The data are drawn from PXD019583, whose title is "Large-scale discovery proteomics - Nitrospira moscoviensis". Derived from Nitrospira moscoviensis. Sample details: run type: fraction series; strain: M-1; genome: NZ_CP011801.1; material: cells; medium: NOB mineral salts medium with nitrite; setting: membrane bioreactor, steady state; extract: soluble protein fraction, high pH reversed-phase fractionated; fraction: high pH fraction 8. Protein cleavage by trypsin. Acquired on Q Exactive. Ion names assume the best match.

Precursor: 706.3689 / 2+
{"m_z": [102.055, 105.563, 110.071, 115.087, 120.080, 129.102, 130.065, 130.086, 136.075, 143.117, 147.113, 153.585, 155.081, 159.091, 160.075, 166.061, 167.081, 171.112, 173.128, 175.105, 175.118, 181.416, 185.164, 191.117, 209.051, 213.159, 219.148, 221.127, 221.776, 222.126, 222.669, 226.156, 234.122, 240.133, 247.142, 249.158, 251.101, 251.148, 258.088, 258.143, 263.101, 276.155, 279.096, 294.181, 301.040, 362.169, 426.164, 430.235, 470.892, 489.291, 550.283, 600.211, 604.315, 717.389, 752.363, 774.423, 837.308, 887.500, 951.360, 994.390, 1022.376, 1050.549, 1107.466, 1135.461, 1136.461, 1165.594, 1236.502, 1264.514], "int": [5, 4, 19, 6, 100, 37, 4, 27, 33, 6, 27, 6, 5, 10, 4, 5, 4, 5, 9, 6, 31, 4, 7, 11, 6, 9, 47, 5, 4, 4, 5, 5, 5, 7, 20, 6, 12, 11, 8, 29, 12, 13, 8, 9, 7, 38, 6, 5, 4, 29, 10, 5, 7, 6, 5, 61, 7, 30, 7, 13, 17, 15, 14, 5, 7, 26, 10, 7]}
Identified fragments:
m/z 175.118: y1
m/z 489.291: y3
m/z 604.315: y4
m/z 774.423: y6
m/z 887.500: y7
m/z 1165.594: y9
m/z 247.142: b2
m/z 362.169: b3
m/z 219.148: a2
m/z 143.117: int. LG-28
m/z 171.112: int. LG
m/z 251.101: int. DY-28
m/z 263.101: int. FD
m/z 279.096: int. DY
m/z 426.164: int. FDY
m/z 120.080: imm(F)
m/z 136.075: imm(Y)
m/z 159.091: imm(W)
Best candidate: VFDYLGLDWKR
Posterior probability: 0.99
Formula: C68H98N16O17
Intensity explained: 51%
Protein: GDP-mannose 4,6-dehydratase (MUR, A0A0K2GG12)
Observed mass: 1410.723 Da
Order not shown by the fragments: V1-F2, G6-L7, W9-K10